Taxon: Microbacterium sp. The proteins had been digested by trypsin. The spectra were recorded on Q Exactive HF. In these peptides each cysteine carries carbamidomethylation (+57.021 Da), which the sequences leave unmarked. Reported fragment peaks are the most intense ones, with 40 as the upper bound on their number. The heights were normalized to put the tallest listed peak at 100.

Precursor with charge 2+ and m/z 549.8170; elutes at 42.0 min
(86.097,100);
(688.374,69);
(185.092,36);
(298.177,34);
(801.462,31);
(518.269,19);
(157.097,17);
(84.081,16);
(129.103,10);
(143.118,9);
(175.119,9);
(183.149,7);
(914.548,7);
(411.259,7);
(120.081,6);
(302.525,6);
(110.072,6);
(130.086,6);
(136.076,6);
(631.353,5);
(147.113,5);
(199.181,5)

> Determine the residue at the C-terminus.
Arginine [R].

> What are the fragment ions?
mz,ion
175.119,y1+ +R
518.269,y5+
631.353,y6+ +I
688.374,y7+ +G
801.462,y8+ +I
914.548,y9+ +L
185.092,b2+ +SP
298.177,b3+ +L
411.259,b4+ +I
157.097,a2+
86.097,immonium L/I

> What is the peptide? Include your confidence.
SPLIGIGQSAR
Probability correct: 99%

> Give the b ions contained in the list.
b2, b3 and b4.